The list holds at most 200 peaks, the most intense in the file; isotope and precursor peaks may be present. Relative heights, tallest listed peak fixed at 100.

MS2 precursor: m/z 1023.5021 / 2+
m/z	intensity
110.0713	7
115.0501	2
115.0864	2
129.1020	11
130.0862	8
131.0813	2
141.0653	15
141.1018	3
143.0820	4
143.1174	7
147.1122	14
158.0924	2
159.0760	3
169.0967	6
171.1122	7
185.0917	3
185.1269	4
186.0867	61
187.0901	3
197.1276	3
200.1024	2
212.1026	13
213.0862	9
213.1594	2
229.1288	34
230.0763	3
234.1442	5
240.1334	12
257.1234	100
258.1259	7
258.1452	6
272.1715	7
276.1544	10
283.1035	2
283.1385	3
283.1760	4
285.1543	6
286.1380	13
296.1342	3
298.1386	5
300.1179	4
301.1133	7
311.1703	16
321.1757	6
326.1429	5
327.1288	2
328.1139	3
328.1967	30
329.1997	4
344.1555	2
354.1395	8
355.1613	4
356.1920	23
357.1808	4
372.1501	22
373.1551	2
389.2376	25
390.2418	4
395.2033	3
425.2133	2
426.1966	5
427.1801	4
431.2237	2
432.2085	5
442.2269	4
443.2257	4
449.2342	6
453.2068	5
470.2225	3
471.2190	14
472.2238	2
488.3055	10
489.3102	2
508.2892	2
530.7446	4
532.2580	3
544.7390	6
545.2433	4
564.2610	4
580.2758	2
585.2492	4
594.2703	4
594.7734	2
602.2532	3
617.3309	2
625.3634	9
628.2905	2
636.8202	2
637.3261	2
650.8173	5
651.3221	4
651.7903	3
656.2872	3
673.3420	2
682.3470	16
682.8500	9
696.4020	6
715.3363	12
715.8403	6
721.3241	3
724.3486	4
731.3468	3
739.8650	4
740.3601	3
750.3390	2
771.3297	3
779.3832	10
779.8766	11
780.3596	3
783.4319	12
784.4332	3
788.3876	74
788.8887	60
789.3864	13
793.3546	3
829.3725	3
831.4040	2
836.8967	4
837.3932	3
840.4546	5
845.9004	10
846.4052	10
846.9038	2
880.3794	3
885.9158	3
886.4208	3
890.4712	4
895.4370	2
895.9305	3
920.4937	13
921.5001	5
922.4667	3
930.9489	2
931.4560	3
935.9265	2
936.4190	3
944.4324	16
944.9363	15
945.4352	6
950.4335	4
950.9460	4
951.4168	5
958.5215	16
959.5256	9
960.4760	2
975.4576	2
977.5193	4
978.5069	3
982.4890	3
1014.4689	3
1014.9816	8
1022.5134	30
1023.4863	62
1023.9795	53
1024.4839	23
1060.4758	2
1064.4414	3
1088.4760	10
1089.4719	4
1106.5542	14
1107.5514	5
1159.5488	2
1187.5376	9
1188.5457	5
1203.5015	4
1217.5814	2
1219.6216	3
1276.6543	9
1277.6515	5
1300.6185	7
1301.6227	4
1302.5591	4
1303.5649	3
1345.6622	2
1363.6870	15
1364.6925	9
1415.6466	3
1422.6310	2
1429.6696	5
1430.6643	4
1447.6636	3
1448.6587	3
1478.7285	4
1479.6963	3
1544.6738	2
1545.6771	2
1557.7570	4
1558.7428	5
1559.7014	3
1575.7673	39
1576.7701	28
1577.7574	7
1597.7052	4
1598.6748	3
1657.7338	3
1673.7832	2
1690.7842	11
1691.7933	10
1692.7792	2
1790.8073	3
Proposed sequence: GGAAVDPDSGLE(+57.02)HSAHVLEK [70%]; or GGAAVDPDSGLEH(+57.02)SAHVLEK [5%]
Same sequence; the site is what is uncertain.
Observed mass: 2044.990 Da
Explained peaks for the leading candidate: 110.0713 [Imm-H] | 115.0501 [b2] | 115.0864 [int(AA-28)] | 129.1020 [y1-18] | 130.0862 [y1-17] | 131.0813 [int(SA-28)] | 141.0653 [int(SA-18)] | 143.0820 [int(AA)] | 143.1174 [int(AV-28)] | 147.1122 [y1] | 158.0924 [a3] | 159.0760 [int(SA)] | 171.1122 [int(AV)] | 185.0917 [int(DP-28)] | 186.0867 [b3] | 187.0901 [b3 13C] | 200.1024 [int(GAA)] | 213.0862 [int(DP)] | 213.1594 [int(VL)] | 229.1288 [a4] | 257.1234 [b4] | 258.1259 [b4 13C] | 258.1452 [y2-18] | 276.1544 [y2] | 286.1380 [int(AVD)] | 296.1342 [int(HSA)] | 300.1179 [int(PDS)] | 328.1139 [int(DPD)] | 328.1967 [a5] | 329.1997 [a5 13C] | 356.1920 [b5] | 389.2376 [y3] | 390.2418 [y3 13C] | 395.2033 [int(SAHV)] | 427.1801 [int(VDPD)] | 443.2257 [a6] | 453.2068 [b6-18] | 470.2225 [int(PDSGL)] | 471.2190 [b6] | 472.2238 [b6 13C] | 488.3055 [y4] | 489.3102 [y4 13C] | 625.3634 [y5] | 656.2872 [int(PDSGLE(+57.02))] | 673.3420 [y12-18^2] | 682.3470 [y12^2] | 682.8500 [y12^2 13C] | 696.4020 [y6] | 731.3468 [y13-17^2] | 739.8650 [y13^2] | 740.3601 [y13^2 13C] | 779.3832 [y14-18^2] | 779.8766 [y14-17^2] | 783.4319 [y7] | 784.4332 [y7 13C] | 788.3876 [y14^2] | 788.8887 [y14^2 13C] | 789.3864 [y14^2 13C2] | 829.3725 [b17^2] | 836.8967 [y15-18^2] | 837.3932 [y15-18^2 13C] | 845.9004 [y15^2] | 846.4052 [y15^2 13C] | 846.9038 [y15^2 13C2] | 885.9158 [b18^2] | 886.4208 [b18^2 13C] | 895.4370 [y16^2] | 920.4937 [y8] | 921.5001 [y8 13C] | 930.9489 [y17^2] | 931.4560 [y17^2 13C] | 950.4335 [b19^2] | 1014.9816 [p-17^2] | 1023.4863 [p^2] | 1023.9795 [p^2 13C] | 1024.4839 [p^2 13C2] | 1106.5542 [y9] | 1107.5514 [y9 13C] | 1276.6543 [y11] | 1277.6515 [y11 13C] | 1363.6870 [y12] | 1364.6925 [y12 13C] | 1478.7285 [y13] | 1557.7570 [y14-18] | 1558.7428 [y14-17] | 1575.7673 [y14] | 1576.7701 [y14 13C] | 1657.7338 [b17] | 1673.7832 [y15-17] | 1690.7842 [y15] | 1691.7933 [y15 13C]

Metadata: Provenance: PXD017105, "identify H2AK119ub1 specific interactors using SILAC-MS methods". Sample origin: Homo sapiens. Proteins were proteolysed with trypsin. Spectra from Q Exactive, fragmentation method HCD.